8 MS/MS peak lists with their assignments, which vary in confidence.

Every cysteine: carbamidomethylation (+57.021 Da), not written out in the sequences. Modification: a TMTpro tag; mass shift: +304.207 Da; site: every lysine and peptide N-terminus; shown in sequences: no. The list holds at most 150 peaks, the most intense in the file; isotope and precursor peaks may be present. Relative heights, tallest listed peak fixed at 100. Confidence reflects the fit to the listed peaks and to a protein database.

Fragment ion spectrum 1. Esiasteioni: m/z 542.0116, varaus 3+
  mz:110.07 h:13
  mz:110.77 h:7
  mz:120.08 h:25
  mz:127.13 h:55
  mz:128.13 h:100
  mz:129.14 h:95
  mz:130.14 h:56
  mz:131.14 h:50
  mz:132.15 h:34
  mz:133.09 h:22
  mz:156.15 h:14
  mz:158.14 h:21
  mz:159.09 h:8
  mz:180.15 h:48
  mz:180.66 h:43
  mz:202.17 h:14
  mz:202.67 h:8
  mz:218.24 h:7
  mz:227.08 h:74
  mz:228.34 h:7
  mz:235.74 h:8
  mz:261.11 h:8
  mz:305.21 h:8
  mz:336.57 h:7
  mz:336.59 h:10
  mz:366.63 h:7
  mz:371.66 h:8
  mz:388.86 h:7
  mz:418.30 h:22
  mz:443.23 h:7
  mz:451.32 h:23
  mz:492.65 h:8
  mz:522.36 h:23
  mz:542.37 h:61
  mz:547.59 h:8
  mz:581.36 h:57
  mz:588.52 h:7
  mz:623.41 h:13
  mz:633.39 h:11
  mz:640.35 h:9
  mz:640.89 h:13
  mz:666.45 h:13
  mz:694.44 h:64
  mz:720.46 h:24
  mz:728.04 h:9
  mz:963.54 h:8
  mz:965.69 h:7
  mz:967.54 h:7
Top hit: IYIPLPTAK
Estimated confidence: 85%
Peak annotations:
ion	m/z
tag reporter	127.13
tag reporter	128.13
tag reporter	129.14
tag reporter	130.14
tag reporter	131.14
tag reporter	132.15
whole tag	305.21
b1+	418.30
y1+	451.32
y2+	522.36
b2+	581.36
y3+	623.41
a3+	666.45
b3+	694.44
y4+	720.46

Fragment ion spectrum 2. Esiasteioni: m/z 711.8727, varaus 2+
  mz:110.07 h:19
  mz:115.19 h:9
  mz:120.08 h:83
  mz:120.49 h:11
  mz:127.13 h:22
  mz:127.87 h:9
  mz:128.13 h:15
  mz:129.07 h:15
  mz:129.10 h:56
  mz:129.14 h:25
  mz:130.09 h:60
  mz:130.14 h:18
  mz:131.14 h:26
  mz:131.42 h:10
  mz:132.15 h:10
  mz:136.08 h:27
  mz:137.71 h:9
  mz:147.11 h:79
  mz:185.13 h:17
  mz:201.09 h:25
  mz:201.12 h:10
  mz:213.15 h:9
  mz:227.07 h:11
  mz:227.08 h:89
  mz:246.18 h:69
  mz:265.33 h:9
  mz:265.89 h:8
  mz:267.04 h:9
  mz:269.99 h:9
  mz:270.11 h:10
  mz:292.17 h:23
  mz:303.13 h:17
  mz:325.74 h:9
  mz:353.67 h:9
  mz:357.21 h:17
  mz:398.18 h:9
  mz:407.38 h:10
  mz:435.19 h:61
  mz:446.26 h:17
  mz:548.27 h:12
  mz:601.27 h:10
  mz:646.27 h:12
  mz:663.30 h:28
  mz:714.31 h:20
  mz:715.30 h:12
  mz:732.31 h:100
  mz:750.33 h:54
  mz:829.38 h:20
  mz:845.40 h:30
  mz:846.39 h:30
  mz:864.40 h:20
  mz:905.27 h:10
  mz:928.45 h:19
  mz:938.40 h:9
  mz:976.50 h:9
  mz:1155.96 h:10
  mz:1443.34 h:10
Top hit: not identified

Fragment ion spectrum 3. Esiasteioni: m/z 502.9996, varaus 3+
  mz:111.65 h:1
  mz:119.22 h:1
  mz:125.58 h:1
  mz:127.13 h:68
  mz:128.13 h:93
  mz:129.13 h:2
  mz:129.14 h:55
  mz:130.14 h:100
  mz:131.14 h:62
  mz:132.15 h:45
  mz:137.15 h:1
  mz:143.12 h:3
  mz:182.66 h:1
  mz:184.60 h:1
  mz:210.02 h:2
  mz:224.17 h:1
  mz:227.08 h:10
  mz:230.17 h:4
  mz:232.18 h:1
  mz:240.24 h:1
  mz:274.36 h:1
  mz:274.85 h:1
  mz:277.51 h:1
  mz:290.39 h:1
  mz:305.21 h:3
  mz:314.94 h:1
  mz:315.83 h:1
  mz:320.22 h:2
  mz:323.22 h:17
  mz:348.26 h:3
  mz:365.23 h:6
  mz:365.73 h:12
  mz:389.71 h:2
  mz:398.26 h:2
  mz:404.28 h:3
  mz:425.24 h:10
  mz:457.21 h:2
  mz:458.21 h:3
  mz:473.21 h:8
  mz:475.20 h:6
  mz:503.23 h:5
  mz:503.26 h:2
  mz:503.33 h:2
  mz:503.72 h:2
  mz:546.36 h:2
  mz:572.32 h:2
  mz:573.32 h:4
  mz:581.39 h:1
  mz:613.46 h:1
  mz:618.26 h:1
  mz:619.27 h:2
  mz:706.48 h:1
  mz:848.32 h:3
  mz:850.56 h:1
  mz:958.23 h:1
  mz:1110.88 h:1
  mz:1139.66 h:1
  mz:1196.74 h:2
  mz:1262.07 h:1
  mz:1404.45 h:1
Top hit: none found

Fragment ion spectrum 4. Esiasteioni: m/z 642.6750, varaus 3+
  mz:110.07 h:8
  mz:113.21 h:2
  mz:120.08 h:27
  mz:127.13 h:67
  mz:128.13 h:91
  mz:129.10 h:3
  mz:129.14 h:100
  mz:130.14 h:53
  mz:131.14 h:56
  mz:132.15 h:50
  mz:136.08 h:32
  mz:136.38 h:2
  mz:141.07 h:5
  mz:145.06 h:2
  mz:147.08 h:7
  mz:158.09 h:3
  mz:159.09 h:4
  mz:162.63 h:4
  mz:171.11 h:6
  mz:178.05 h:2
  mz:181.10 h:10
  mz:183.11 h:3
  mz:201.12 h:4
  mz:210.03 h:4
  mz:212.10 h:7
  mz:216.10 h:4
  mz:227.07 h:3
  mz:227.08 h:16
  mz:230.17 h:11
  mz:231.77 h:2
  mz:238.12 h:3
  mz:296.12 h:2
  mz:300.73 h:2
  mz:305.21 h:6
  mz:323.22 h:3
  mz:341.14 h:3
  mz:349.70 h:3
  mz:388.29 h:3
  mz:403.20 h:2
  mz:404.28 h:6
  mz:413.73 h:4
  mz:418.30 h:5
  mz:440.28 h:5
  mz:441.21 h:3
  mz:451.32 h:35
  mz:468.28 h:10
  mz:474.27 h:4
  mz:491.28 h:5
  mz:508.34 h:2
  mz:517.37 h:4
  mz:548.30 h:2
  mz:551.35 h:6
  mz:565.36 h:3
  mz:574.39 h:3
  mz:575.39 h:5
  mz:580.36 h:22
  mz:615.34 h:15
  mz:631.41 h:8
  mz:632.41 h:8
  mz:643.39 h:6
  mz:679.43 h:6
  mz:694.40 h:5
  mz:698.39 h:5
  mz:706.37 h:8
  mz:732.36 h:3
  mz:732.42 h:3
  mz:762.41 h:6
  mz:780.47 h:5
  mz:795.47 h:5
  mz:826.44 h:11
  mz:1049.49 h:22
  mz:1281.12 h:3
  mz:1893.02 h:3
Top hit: no peptide assigned

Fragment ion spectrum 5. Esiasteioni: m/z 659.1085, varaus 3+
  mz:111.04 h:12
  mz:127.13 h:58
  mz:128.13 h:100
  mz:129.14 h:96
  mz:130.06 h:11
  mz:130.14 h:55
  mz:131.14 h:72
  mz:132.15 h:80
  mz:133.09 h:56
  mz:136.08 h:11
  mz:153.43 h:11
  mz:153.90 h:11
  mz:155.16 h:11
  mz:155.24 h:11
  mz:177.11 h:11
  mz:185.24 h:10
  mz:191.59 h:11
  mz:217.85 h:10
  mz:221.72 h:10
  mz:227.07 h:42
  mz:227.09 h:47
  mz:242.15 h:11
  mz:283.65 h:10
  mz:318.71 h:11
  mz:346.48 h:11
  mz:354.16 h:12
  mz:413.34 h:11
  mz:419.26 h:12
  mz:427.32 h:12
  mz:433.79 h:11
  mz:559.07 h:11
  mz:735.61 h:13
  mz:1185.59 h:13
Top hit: no reliable match

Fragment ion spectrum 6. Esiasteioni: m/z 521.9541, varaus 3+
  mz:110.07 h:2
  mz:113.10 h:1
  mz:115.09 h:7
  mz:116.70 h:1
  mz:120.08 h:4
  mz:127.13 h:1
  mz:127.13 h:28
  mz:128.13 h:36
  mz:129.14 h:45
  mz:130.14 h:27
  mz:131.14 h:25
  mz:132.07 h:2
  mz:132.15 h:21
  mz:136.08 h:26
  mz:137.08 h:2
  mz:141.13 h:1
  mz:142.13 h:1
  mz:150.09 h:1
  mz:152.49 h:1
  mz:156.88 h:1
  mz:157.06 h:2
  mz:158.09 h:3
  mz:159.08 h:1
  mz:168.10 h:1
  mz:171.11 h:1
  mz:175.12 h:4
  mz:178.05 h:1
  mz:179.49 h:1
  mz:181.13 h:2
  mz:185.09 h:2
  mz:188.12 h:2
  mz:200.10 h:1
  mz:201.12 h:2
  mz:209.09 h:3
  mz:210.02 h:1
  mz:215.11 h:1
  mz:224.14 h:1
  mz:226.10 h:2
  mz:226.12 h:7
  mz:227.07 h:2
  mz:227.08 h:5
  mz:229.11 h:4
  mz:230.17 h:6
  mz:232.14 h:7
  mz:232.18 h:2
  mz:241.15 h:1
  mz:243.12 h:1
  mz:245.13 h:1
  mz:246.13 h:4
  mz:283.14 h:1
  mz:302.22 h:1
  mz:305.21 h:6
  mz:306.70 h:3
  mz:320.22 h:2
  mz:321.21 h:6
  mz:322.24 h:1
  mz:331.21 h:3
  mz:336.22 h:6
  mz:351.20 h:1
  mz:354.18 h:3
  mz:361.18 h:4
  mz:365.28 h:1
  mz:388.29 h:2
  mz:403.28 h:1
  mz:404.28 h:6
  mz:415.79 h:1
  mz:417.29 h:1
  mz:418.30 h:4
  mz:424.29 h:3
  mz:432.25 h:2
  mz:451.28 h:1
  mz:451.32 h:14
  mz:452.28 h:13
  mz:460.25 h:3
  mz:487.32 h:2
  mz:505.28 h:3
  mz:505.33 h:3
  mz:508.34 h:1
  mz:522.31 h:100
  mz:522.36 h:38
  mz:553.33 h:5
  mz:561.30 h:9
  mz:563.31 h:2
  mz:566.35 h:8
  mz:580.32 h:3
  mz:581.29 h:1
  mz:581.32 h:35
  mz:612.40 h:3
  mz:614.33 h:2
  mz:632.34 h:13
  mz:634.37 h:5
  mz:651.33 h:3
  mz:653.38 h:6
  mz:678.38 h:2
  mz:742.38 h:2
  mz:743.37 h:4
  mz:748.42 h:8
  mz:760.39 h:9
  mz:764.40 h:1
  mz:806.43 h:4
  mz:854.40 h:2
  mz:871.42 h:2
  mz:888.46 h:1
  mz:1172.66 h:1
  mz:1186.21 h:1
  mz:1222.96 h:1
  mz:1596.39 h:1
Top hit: ISENYSDK
Estimated confidence: 95%
Peak annotations:
ion	m/z
tag reporter	127.13
tag reporter	127.13
tag reporter	128.13
tag reporter	129.14
tag reporter	130.14
tag reporter	131.14
tag reporter	132.15
imm(Y)	136.08
imm(Y) iso1	137.08
whole tag	305.21
b1+	418.30
y1+	451.32
b2-H2O+	487.32
b2+	505.33
y2+	566.35
b3+	634.37
y3+	653.38
b4+	748.42

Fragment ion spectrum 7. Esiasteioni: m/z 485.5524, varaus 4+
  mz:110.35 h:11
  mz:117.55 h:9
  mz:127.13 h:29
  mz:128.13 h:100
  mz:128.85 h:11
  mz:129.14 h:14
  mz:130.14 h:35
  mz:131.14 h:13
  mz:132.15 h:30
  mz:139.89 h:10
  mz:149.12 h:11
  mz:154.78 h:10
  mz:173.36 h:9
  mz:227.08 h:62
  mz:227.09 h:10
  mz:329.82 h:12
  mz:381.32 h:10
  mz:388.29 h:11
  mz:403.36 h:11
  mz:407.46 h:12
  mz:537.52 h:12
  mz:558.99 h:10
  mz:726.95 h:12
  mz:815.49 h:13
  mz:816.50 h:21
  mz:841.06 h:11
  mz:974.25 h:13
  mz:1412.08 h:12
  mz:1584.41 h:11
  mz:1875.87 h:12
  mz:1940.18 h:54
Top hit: unassigned

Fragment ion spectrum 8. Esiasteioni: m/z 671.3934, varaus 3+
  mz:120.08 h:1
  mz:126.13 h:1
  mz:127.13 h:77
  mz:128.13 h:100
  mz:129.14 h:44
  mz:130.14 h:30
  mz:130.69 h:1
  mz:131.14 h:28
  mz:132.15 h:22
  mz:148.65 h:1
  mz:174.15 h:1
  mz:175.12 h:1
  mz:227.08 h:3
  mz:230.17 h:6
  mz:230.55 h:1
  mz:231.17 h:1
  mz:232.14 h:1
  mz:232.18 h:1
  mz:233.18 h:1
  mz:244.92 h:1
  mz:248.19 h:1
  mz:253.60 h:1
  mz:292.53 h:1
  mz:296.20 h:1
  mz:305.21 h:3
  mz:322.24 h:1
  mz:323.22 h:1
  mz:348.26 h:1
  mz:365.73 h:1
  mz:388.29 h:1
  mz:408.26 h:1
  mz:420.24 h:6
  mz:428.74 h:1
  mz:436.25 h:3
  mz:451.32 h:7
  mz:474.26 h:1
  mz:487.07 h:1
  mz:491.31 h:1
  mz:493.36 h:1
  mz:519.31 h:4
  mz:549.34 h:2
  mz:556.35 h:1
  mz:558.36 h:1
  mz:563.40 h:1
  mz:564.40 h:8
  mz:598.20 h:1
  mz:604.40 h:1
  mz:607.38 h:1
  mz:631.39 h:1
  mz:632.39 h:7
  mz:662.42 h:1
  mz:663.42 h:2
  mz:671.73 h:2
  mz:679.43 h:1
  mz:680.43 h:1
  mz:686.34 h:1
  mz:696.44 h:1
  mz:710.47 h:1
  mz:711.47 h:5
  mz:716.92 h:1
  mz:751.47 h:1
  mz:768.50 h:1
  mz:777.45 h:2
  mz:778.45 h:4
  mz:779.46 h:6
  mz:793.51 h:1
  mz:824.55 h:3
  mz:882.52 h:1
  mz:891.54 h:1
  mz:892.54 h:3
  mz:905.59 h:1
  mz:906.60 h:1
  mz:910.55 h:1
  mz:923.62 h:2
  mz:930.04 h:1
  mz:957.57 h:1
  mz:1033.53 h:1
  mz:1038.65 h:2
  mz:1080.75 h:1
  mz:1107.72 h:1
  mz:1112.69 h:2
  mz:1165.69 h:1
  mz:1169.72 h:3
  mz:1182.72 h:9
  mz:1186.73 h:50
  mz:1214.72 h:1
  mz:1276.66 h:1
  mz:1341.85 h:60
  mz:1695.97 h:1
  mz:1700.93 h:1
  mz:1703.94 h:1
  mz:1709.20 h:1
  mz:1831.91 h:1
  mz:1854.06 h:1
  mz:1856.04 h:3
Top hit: no peptide assigned

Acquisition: Taxonomy: Rattus norvegicus. Photo-proximity labeling with antibody-conjugated flavin photocatalysts was used in live primary rat neurons to biotinylate and recover proteins near the GluA1 subunit of AMPA receptors. Enriched proteins were quantified by TMT multiplexed proteomics to find interactors, leading to a calcium sensor involved in homeostatic plasticity. The protease here was trypsin. Spectrometer: Orbitrap Exploris 480. Where isotope peaks gave a fragment's charge, it was converted to its singly charged m/z.